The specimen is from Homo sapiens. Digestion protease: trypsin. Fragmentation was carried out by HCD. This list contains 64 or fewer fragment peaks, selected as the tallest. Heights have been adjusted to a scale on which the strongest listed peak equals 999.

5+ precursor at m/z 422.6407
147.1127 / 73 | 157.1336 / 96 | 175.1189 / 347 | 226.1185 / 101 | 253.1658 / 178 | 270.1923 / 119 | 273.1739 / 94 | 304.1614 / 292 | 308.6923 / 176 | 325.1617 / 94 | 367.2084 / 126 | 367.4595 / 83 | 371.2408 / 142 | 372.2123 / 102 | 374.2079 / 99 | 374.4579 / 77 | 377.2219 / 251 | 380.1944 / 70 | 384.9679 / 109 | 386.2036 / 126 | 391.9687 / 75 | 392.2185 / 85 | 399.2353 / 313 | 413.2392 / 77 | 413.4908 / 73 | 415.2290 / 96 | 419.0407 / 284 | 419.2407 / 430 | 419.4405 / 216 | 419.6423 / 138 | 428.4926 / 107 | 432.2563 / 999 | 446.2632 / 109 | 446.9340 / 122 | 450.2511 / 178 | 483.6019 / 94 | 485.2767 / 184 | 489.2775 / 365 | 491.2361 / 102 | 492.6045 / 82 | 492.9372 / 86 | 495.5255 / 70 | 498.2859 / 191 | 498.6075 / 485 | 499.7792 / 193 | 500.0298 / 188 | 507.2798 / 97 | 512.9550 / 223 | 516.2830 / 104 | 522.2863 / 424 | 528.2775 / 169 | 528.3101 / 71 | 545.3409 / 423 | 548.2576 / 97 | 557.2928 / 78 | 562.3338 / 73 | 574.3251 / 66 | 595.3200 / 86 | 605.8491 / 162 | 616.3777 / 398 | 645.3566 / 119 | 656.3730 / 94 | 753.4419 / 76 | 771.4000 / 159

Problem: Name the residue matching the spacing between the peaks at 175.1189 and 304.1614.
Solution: The gap equals 129.0425 and corresponds to glutamate (E), which has a residue mass of 129.0426.

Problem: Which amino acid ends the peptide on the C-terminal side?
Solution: Arginine (R)

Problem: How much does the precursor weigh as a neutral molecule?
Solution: 2108.167 Da, which is the difference m/z − 1.00728 multiplied by 5.

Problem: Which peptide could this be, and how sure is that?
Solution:
1. IREEKDKSKELHAIKER (confidence 99%)

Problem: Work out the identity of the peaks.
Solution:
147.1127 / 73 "n/a" | 157.1336 / 96 "n/a" | 175.1189 / 347 "y1" | 226.1185 / 101 "n/a" | 253.1658 / 178 "b2-NH3" | 270.1923 / 119 "b2" | 273.1739 / 94 "y4++" | 304.1614 / 292 "y2" | 308.6923 / 176 "y5++" | 325.1617 / 94 "n/a" | 367.2084 / 126 "n/a" | 367.4595 / 83 "n/a" | 371.2408 / 142 "a3" | 372.2123 / 102 "b9+++" | 374.2079 / 99 "n/a" | 374.4579 / 77 "n/a" | 377.2219 / 251 "y6++" | 380.1944 / 70 "ELH internal" | 384.9679 / 109 "n/a" | 386.2036 / 126 "b6++" | 391.9687 / 75 "n/a" | 392.2185 / 85 "n/a" | 399.2353 / 313 "b3" | 413.2392 / 77 "n/a" | 413.4908 / 73 "n/a" | 415.2290 / 96 "b10+++" | 419.0407 / 284 "parent-H2O^5" | 419.2407 / 430 "parent-NH3^5" | 419.4405 / 216 "parent-NH3^5 iso1" | 419.6423 / 138 "parent-NH3^5 iso2" | 428.4926 / 107 "n/a" | 432.2563 / 999 "y3" | 446.2632 / 109 "n/a" | 446.9340 / 122 "y11+++" | 450.2511 / 178 "b7++" | 483.6019 / 94 "n/a" | 485.2767 / 184 "y12+++" | 489.2775 / 365 "y8-H2O++" | 491.2361 / 102 "n/a" | 492.6045 / 82 "n/a" | 492.9372 / 86 "n/a" | 495.5255 / 70 "n/a" | 498.2859 / 191 "y8++" | 498.6075 / 485 "b12+++" | 499.7792 / 193 "n/a" | 500.0298 / 188 "n/a" | 507.2798 / 97 "n/a" | 512.9550 / 223 "n/a" | 516.2830 / 104 "n/a" | 522.2863 / 424 "b13+++" | 528.2775 / 169 "b4" | 528.3101 / 71 "y4-NH3" | 545.3409 / 423 "y4" | 548.2576 / 97 "n/a" | 557.2928 / 78 "n/a" | 562.3338 / 73 "y9++" | 574.3251 / 66 "n/a" | 595.3200 / 86 "n/a" | 605.8491 / 162 "y10++" | 616.3777 / 398 "y5" | 645.3566 / 119 "n/a" | 656.3730 / 94 "b5" | 753.4419 / 76 "y6" | 771.4000 / 159 "b6"

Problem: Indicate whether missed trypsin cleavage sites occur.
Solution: The number of missed sites is 5: after R2, K5, K7, K9 and K15.